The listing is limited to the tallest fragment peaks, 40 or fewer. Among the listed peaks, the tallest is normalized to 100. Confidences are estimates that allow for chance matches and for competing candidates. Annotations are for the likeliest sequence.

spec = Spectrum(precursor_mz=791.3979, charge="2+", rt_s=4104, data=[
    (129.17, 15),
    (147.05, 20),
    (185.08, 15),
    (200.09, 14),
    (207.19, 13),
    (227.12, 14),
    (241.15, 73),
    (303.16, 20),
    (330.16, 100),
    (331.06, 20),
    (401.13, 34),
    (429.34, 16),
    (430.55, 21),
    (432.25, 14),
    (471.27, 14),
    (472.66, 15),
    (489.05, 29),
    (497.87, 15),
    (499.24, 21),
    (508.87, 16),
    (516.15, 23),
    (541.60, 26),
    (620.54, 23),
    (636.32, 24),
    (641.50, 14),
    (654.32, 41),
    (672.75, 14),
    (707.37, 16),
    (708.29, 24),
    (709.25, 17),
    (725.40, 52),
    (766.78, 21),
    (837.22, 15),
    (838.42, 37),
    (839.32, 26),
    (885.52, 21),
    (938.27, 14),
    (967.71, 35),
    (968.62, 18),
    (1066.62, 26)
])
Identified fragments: 330.16 -> b3, 241.15 -> b2-H2O, 725.40 -> y7, 654.32 -> y6, 838.42 -> y8, 967.71 -> y9, 401.13 -> b4, 1066.62 -> y10, 839.32 -> y8 iso1, 636.32 -> y6-H2O, 516.15 -> b5, 499.24 -> b5-NH3, 147.05 -> y1, 968.62 -> y9 iso1, 707.37 -> y7-H2O, 129.17 -> y1-H2O
Top hit: [+43.0058]-SQAADVELALDAAHK - good
Mods: carbamylation on the N-terminus
Elemental formula: C66H108N20O25
Theoretical neutral mass: 1580.7794 Da
Matched intensity: 57%
Backbone bonds with an ion: 8 of 14
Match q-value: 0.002
Order not shown by the fragments: S1-A3, L10-H14

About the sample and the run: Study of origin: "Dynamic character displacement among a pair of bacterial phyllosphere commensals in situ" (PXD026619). Species in the dataset: Rhizobium sp. Leaf68 and Sphingomonas sp. Leaf257. The digest was prepared with trypsin. Instrument: Orbitrap Fusion; fragmentation: HCD. Fragment tolerance: 0.5 m/z.